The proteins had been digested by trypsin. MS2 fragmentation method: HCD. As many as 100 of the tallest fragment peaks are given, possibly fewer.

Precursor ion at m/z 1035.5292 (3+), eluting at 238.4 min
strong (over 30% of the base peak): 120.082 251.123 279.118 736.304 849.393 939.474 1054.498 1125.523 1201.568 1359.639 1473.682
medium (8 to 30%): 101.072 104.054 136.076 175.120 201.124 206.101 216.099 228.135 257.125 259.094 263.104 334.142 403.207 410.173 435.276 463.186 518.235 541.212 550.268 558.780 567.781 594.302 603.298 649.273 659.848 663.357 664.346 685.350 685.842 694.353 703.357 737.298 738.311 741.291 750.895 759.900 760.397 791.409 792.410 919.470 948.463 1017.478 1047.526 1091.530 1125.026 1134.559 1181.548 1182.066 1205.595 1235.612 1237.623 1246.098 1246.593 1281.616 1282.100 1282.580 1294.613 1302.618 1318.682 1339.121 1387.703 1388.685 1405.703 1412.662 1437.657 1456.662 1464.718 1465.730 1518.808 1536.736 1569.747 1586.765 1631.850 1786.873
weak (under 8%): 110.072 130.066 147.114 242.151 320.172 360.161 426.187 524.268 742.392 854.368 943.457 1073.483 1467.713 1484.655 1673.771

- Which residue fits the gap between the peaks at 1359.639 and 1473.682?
  The distance between the peaks is 114.043, which fits the residue mass of asparagine (N), 114.043.

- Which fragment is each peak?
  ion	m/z
immonium Q	101.072
immonium F	120.082
immonium Y	136.076
y1	175.120
internal LS	201.124
internal QS	216.099
internal LN	228.135
internal IQ	242.151
internal QQ	257.125
internal FD	263.104
b2	320.172
b3-H2O	403.207
internal FDF	410.173
y3	435.276
b8^2	524.268
b4	550.268
b9-H2O^2	558.780
b9^2	567.781
b10-H2O^2	594.302
b10^2	603.298
b11^2	659.848
b5	663.357
y5	664.346
b12-H2O^2	694.353
b12^2	703.357
b13-H2O^2	750.895
b13^2	759.900
b13^2 M+1	760.397
b6	791.409
y6	792.410
b7	919.470
y7	939.474
b8	1047.526
y8	1054.498
b9	1134.559
y9	1201.568
b10	1205.595
y10	1302.618
b11	1318.682
y11	1359.639
b12-H2O	1387.703
b12-NH3	1388.685
b12	1405.703
y12-NH3	1456.662
b25^2	1465.730
y12	1473.682
b13	1518.808
y13-NH3	1569.747
y13	1586.765
y15	1786.873

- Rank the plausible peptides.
  YRTEIQQQSALSLLNGTFDFQNDFLR
Confidence: 0.99

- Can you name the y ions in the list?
  y1, y3, y5, y6, y7, y8, y9, y10, y11, y12, y13 and y15.

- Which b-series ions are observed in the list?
  b2, b4, b5, b6, b7, b8, b9, b10, b11, b12, b13 and b25.

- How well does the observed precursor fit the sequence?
  We calculate m/z 1035.5194, so the error is +9.5 ppm.

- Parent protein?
  Signal recognition particle receptor subunit alpha (SRPRA, P08240), residues 94 to 119.